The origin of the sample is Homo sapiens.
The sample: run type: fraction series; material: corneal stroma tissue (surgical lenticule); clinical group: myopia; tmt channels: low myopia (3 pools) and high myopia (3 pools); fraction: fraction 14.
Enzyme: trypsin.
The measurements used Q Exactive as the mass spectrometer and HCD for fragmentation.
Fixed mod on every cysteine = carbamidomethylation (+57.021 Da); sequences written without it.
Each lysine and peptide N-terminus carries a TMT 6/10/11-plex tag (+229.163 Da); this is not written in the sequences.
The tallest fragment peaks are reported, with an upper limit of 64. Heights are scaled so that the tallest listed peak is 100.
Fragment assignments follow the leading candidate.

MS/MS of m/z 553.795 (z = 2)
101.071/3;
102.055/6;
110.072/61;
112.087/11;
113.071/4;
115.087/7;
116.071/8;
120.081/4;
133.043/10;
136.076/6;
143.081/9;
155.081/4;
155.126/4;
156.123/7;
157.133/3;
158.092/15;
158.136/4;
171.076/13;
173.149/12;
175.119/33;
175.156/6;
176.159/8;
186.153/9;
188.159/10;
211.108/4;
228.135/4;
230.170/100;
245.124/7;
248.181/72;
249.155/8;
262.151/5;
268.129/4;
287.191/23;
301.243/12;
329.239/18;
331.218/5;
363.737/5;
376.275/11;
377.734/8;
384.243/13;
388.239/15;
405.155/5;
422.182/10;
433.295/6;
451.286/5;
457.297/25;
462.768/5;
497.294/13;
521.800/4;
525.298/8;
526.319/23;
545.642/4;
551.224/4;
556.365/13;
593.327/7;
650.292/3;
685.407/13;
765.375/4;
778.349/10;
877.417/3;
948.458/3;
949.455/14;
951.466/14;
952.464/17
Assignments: immonium Q at 101.071; immonium E at 102.055; immonium R-NH3 at 112.087; immonium C(cam) at 133.043; y1-NH3 at 158.092; y1 at 175.119; cleaved tag at 230.170; y2-NH3 at 245.124; y2 at 262.151; a1 at 301.243; b1 at 329.239; y3-NH3 at 405.155; y3 at 422.182; b2 at 457.297; y4 at 551.224; b3 at 556.365; y5 at 650.292; b4 at 685.407; y6 at 778.349
Possible identities:
* VQVECSR 99%
PTMs: only the fixed ones
Calculated mass: 1105.5753 Da
Backbone bonds with an ion: 6 of 6
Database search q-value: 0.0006
Observed mass: 1105.575 Da
Order not shown by the fragments: none